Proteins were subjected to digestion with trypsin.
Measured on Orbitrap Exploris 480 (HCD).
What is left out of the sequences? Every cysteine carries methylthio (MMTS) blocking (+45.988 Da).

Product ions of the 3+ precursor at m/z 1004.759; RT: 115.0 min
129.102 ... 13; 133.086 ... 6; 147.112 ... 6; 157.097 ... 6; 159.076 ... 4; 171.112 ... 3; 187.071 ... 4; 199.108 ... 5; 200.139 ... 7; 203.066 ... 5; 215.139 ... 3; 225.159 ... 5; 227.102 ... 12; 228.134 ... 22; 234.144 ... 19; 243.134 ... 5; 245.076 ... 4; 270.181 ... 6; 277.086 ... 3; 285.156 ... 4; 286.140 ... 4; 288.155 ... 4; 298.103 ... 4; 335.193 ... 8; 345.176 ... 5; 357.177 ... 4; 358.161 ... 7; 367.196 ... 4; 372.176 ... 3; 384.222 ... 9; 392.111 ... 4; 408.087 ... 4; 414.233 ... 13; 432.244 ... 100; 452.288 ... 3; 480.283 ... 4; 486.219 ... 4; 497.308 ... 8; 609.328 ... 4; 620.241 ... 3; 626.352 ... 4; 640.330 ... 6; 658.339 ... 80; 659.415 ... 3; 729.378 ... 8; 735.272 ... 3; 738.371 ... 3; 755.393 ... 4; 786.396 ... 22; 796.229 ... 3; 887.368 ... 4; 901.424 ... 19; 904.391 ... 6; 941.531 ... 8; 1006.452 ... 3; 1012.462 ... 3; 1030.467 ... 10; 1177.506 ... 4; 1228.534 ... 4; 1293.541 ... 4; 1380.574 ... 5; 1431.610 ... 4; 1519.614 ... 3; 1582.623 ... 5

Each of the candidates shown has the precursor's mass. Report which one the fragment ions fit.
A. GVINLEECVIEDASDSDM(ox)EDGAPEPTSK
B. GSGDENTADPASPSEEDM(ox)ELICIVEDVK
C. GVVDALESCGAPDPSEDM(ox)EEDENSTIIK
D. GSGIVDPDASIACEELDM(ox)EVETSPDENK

A
b and y ions that find a matching peak: 17 for A, 1 for B, 2 for C and 2 for D.

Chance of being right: 0.99
Assigned peaks:
a(2) 129.102
y(1) 147.112
b(2) 157.097
internal AS 159.076
internal PT-CO 171.112
internal DA 187.071
internal PT 199.108
internal IN-CO 200.139
internal SD 203.066
internal LE-CO 215.139
internal PE 227.102
internal IN 228.134
y(2) 234.144
internal LE 243.134
internal ED 245.076
b(3) 270.181
internal M(ox)E 277.086
internal PTS 286.140
y(3) 335.193
internal NLE 357.177
internal IED 358.161
b(4)-NH3 367.196
internal LEE 372.176
b(4) 384.222
internal DM(ox)E 392.111
internal EEC 408.087
y(4)-H2O 414.233
y(4) 432.244
b(5)-NH3 480.283
internal NLEE 486.219
b(5) 497.308
b(6)-NH3 609.328
b(6) 626.352
y(6)-H2O 640.330
y(6) 658.339
y(7) 729.378
b(7)-NH3 738.371
b(7) 755.393
y(8) 786.396
b(8)-NH3 887.368
y(9) 901.424
b(8) 904.391
y(10)-H2O 1012.462
y(10) 1030.467
y(11) 1177.506
y(12)-CH4SO 1228.534